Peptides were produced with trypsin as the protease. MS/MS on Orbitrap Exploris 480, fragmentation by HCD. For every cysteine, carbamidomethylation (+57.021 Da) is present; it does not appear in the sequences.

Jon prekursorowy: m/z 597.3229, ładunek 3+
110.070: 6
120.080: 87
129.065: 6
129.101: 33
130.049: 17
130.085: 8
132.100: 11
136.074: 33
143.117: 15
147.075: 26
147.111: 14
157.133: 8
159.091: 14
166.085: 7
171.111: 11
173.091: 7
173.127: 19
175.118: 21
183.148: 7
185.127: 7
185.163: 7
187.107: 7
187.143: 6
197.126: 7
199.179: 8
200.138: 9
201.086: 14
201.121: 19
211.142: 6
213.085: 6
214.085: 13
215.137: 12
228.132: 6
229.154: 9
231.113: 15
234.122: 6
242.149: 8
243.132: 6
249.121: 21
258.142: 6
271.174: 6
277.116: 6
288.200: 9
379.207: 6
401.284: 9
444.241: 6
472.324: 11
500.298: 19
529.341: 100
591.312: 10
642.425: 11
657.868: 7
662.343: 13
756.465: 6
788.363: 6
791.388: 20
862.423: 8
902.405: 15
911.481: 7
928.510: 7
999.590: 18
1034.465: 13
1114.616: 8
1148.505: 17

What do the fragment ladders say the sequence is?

The precursor m/z of 597.3229 at charge 3+ translates to a neutral mass of 1788.947 Da.

y ions in order from the C-terminus, measured from water plus a proton (19.018):
y1 175.118: +156.100 = R
y2 288.200: +113.082 = L/I
y3 401.284: +113.084 = L/I
y4 472.324: +71.040 = A
y5 529.341: +57.017 = G
y6 642.425: +113.084 = L/I
y7 756.465: +114.040 = N
y9 928.510: +172.045 = a gap that could be D + G
From the end of the y ladder to the whole peptide (MH+): 861.44 = a gap, not read here

b series read N-terminus first; origin at a proton (1.007):
b 444.241: +443.234 = a gap, not read here
b 591.312: +147.071 = F
b 662.343: +71.031 = A
b 791.388: +129.045 = E
b 862.423: +71.035 = A
b 1034.465: +172.042 = a gap that could be D + G
b 1148.505: +114.040 = N

These steps get as far as [gap 443.234]FAEA[gap 172.042]NLGALLR, leaving the gaps open. Mass does not tell L from I, so L stands for either.

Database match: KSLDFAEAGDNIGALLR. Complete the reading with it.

443.234 Da is KSLD, whose residues add up to 443.238.
172.042 Da is GD, whose residues add up to 172.048.
Total: 1788.937 Da calculated, 1788.947 Da from the precursor.

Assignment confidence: 99%
Peak annotations:
y1	175.118
y2	288.200
y3	401.284
y4	472.324
y5	529.341
y6	642.425
y7	756.465
y9	928.510
b4	444.241
b5	591.312
b6	662.343
b7	791.388
b8	862.423
b10	1034.465
b11	1148.505
y2-NH3	271.174
y9-NH3	911.481
int AG	129.065
int IG-CO	143.117
int AL-CO	157.133
int IG	171.111
int AE-CO	173.091
int SL-CO	173.127
int AL	185.127
int NI-CO	200.138
int AE	201.086
int SL	201.121
int NI	228.132
int IGA	242.149
imm(F)	120.080